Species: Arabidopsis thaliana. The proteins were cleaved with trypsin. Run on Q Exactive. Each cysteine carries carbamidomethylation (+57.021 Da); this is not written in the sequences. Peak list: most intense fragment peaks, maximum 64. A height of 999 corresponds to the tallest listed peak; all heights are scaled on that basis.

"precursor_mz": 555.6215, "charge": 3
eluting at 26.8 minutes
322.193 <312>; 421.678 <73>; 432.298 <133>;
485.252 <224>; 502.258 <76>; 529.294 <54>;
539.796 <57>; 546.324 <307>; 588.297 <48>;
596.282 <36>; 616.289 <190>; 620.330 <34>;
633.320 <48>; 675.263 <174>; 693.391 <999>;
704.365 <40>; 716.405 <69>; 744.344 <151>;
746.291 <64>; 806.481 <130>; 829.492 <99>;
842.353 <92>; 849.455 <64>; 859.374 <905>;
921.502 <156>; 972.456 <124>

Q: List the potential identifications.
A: LAHYMQDIFNITAK - almost certain, 99%

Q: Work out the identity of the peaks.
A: 421.678 (b7-NH3++), 485.252 (b4+), 529.294 (y5-NH3+), 546.324 (y5+), 588.297 (a5+), 616.289 (b5+), 693.391 (y6+), 744.344 (b6+), 806.481 (y7+), 842.353 (b7-NH3+), 859.374 (b7+), 921.502 (y8+), 972.456 (b8+)